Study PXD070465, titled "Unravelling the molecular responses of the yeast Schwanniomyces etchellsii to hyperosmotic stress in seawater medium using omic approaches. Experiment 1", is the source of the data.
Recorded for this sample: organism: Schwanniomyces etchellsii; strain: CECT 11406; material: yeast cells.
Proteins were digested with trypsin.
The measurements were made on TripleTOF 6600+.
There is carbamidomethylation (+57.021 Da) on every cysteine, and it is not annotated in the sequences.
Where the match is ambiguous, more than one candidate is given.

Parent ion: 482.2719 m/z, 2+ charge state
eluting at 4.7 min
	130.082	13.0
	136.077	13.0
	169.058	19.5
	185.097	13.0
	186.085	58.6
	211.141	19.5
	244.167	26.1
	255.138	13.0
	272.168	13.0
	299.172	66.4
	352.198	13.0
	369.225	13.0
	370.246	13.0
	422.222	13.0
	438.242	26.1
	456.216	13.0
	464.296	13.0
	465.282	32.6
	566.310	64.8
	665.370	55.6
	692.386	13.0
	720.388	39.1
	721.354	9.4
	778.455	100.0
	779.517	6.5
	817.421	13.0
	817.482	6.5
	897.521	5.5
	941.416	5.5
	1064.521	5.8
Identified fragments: 169.058 (b2-NH3); 186.085 (b2); 244.167 (y2); 299.172 (b3); 438.242 (y4); 566.310 (y5); 665.370 (y6); 692.386 (a7); 720.388 (b7); 778.455 (y7); 817.421 (b8)
Peptide matches:
1. GQLVQGHPK	confident, 99%
Mods: none
Chemical formula: C42H70N14O12
Theoretical neutral mass: 962.5298 Da
Error: -0.5 ppm
Bonds covered: 6 of 8